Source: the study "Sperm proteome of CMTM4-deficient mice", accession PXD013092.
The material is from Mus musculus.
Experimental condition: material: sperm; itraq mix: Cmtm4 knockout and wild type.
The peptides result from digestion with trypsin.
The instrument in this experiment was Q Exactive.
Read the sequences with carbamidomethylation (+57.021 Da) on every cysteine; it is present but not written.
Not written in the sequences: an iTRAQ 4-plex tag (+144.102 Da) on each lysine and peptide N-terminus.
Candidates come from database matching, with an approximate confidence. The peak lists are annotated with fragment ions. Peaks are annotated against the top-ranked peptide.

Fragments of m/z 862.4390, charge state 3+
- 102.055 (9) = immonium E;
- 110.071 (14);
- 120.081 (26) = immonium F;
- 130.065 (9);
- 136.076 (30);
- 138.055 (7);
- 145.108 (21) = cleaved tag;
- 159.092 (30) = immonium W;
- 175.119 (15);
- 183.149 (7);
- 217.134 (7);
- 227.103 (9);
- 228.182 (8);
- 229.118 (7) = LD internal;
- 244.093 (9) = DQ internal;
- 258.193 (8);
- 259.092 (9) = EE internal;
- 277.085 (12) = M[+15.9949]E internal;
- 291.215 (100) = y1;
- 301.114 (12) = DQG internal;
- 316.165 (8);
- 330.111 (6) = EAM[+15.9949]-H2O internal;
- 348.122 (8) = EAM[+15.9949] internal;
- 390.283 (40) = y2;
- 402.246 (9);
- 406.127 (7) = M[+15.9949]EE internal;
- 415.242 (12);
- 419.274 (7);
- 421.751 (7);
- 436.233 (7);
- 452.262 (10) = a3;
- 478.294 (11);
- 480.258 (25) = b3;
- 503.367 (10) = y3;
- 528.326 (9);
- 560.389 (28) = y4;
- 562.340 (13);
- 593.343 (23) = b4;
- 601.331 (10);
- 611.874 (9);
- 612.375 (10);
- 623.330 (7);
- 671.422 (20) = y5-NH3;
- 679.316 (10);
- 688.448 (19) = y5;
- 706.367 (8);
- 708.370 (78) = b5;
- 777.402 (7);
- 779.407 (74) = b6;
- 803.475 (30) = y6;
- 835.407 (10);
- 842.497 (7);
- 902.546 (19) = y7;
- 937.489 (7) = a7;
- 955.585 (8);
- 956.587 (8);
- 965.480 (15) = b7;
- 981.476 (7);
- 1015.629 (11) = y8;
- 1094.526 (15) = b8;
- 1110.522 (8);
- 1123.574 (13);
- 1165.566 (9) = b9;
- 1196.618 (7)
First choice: STFLDAWEAM[+15.9949]EELVDQGLVK, 0.99
Molecular formula: C110[13C]6H181N25[15N]2O37S | Precursor mass error: -0.9 ppm | Matched intensity: 68% | Bonds covered: 15 of 19 | Source protein: Aldo-keto reductase family 1 member B7 (Akr1b7, P21300) | Residues: 136-155